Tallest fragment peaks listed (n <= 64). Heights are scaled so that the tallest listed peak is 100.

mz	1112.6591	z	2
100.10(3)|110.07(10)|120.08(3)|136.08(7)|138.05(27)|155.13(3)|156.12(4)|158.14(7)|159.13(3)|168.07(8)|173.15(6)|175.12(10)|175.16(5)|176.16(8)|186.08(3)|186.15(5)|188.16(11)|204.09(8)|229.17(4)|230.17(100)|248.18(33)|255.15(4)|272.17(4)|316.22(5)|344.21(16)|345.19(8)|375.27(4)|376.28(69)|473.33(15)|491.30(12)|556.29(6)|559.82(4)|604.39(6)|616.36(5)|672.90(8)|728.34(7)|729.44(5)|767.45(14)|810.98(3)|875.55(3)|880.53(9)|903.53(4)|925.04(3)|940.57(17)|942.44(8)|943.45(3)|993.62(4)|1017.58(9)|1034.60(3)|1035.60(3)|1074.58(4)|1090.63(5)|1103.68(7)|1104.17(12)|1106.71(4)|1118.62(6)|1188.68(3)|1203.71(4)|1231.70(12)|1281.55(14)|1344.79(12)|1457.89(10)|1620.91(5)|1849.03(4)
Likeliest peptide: [TMT6plex]-DSNK[TMT6plex]NTLIIYLDK[TMT6plex] - 0.99
Elemental formula: C92[13C]12H173N20[15N]3O29; Precursor error: -2.1 ppm; Bond coverage: 10 of 12; Protein match: Complement C3 (C3, Q2UVX4); Stretches of unproven order: S2-K4
Fragment annotation: immonium Y at 136.08, intact tag at 230.17, b1 at 345.19, y1 at 376.28, y2 at 491.30, b6++ at 559.82, y3 at 604.39, b7++ at 616.36, b8++ at 672.90, b9++ at 729.44, y4 at 767.45, b10++ at 810.98, y5 at 880.53, b4 at 903.53, b12++ at 925.04, y12++ at 940.57, y6 at 993.62, b5 at 1017.58, a6 at 1090.63, p-H2O++ at 1103.68, p-NH3++ at 1104.17, y7 at 1106.71, b6 at 1118.62, a7 at 1203.71, b7 at 1231.70, b8 at 1344.79, b9 at 1457.89, b10 at 1620.91, b12 at 1849.03

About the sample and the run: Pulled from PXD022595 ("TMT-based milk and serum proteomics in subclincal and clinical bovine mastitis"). Derived from Bos taurus. Sample conditions: material: serum. The digesting enzyme was trypsin. Mass spectrometer used: Q Exactive.